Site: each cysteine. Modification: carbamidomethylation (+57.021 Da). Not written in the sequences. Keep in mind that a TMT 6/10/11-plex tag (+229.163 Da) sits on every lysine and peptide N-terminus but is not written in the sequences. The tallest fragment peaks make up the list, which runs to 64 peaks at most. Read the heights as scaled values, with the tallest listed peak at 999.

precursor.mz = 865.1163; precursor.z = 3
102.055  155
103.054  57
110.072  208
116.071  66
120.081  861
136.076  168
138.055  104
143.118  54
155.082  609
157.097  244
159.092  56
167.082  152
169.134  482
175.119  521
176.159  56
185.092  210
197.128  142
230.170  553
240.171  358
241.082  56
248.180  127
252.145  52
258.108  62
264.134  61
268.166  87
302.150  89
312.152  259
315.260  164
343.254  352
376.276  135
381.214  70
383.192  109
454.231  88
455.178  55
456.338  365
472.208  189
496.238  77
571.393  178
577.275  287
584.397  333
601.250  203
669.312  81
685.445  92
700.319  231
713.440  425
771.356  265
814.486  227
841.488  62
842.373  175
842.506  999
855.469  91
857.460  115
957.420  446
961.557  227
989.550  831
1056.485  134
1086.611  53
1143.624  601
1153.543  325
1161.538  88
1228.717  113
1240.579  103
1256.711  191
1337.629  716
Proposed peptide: LLQEEFPGIPSPVDAAVECHR
Probability: 99%
Runners-up: n/a
Elemental formula: C112[13C]4H182N29[15N]O35S | Explained intensity: 76% | Neutral mass: 2592.327 Da
Peak annotations: 102.055 [immonium E], 110.072 [immonium H], 120.081 [immonium F], 155.082 [internal PG], 157.097 [internal PS-CO], 167.082 [internal PS-H2O], 169.134 [internal PV-CO], 175.119 [y1], 185.092 [internal PS], 197.128 [internal PV], 230.170 [cleaved tag], 258.108 [internal QE], 268.166 [internal PGI], 302.150 [internal FPG], 315.260 [a1], 343.254 [b1], 381.214 [internal PSPV], 383.192 [internal PVDA], 454.231 [internal PVDAA], 455.178 [y3-NH3], 456.338 [b2], 472.208 [y3], 496.238 [internal PSPVD], 577.275 [y10^2], 584.397 [b3], 601.250 [y4], 669.312 [y12^2], 685.445 [a4], 700.319 [y5], 713.440 [b4], 771.356 [y6], 957.420 [y8], 961.557 [a6], 989.550 [b6], 1056.485 [y9], 1086.611 [b7], 1143.624 [b8], 1153.543 [y10], 1228.717 [a9], 1240.579 [y11], 1256.711 [b9], 1337.629 [y12]

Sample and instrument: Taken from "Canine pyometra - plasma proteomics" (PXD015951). Sample species: Canis lupus familiaris. Recorded for this sample: material: blood plasma. Enzyme used for proteolysis: trypsin. MS instrument: Q Exactive Plus.